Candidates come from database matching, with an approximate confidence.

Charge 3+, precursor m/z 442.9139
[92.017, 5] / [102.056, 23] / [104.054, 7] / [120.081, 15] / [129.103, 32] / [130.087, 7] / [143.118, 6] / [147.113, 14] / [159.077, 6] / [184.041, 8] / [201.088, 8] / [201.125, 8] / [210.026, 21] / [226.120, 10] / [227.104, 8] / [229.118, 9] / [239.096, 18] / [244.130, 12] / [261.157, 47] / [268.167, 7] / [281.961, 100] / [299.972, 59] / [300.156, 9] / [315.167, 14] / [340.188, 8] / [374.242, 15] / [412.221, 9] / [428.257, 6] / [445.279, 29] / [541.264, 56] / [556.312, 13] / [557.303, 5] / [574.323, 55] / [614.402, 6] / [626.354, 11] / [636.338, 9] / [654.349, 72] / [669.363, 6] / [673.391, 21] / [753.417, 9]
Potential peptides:
#1 KGEPELVEAINK, probability 99%
Modified residues: none; Molecular formula: C58H99N15O20; Error: +0.6 ppm; Explained intensity: 64%; Bonds covered: 9 of 11; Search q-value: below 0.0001; Neutral mass: 1325.720 Da; Order taken from the database: K1-E3
Ion assignments: 102.056 is imm(E), 129.103 is y1-H2O, 130.087 is y1-NH3, 147.113 is y1, 201.088 is internal EA, 201.125 is internal VE-CO, 227.104 is internal EP, 229.118 is internal VE, 244.130 is y2-NH3, 261.157 is y2, 300.156 is internal VEA, 315.167 is b3, 340.188 is internal PEL, 374.242 is y3, 412.221 is b4, 428.257 is y4-NH3, 445.279 is y4, 541.264 is b5, 556.312 is y5-H2O, 574.323 is y5, 626.354 is a6, 636.338 is b6-H2O, 654.349 is b6, 673.391 is y6, 753.417 is b7

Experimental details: Protease: trypsin. Run on Q Exactive.